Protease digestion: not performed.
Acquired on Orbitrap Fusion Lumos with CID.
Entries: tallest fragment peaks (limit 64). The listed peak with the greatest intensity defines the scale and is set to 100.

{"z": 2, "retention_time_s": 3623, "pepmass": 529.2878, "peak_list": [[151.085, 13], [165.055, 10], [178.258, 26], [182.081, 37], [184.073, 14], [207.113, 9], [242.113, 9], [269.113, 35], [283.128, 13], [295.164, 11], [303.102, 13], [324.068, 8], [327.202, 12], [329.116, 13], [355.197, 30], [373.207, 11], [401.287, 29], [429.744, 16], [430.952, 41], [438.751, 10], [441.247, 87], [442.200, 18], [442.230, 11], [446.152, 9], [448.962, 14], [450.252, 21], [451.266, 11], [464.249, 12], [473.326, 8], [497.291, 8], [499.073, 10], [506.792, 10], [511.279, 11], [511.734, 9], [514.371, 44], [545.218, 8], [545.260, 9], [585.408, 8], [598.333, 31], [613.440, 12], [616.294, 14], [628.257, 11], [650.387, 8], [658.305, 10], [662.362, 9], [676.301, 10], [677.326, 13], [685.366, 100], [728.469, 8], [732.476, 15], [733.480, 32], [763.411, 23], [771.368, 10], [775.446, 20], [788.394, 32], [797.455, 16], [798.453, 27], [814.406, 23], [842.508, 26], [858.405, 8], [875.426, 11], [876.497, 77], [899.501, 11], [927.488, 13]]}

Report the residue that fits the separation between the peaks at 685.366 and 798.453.
The observed gap, 113.087, agrees with the residue mass of leucine or isoleucine (L/I), 113.084.

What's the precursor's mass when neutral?
1056.561 Da, i.e. (m/z − 1.00728) × 2.

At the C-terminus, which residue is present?
Y (tyrosine).

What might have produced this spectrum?
SATISFRIY
Confidence: 0.99

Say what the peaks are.
y1 (182.081); y2 (295.164); y3 (451.266); y4 (598.333); y5 (685.366); y6 (798.453); y7 (899.501); y7++ (450.252); b4 (373.207); b7 (763.411); b8 (876.497); b8++ (438.751); y7-H2O++ (441.247); b3-H2O (242.113); b4-H2O (355.197); b5-H2O (442.230); b8-H2O++ (429.744)

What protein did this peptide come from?
Reticulon-1 (RTN1, Q16799), residues 633 to 641.

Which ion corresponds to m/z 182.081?
The peak at m/z 182.081 comes from y1, that is, the last residue (Y), charge 1+.

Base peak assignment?
At m/z 685.366 the ion is y5, which denotes the last 5 residues (SFRIY), charge 1+.

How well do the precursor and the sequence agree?
Compared with the calculated m/z (529.2875), the error amounts to +0.6 ppm.